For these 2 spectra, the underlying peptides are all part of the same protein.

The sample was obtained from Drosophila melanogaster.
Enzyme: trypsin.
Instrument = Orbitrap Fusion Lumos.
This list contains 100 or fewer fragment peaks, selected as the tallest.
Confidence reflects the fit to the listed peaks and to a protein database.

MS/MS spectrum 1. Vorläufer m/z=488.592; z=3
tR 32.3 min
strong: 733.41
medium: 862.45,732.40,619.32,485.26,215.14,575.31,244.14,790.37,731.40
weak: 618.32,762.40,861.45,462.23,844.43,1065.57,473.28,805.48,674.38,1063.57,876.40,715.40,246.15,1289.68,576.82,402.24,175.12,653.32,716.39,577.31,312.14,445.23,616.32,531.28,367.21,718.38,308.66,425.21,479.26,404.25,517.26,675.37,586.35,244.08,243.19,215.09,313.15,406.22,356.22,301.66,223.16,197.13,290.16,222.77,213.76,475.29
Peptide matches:
#1 SSHIIDHVLSEAR	confident
What each peak is:
175.12,y1
246.15,y2
312.14,b3
406.22,y7 2+
425.21,b4
445.23,b8 2+
462.23,y4
575.31,y5
576.82,y10 2+
653.32,b6
674.38,y6
790.37,b7
1289.68,y11
Probable second peptide in the scan: IEISELNR [z=2] - b3 356.22, y3 402.24, y4 531.28, y5 618.32, y6 731.40

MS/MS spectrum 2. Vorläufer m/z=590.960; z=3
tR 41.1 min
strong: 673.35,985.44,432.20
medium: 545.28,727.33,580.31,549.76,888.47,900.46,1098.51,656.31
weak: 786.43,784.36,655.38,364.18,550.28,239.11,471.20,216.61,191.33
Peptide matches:
#1 THLDLM[Oxidation]GSNIQLPC[Carbamidomethyl]R	confident
What each peak is:
216.61,y3 2+
239.11,b2
364.18,b6 2+
432.20,y3
545.28,y4
549.76,b10 2+
580.31,b5
656.31,y5-NH3
673.35,y5
727.33,b6
784.36,b7
786.43,y6
900.46,y7
985.44,b9
1098.51,b10

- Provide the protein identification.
  Neural/ectodermal development factor IMP-L2 (ImpL2, Q09024).

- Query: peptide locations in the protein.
  SSHIIDHVLSEAR (123-135), THLDLMGSNIQLPCR (182-196).

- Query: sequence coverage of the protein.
  10% of the protein: 28 of 267 residues.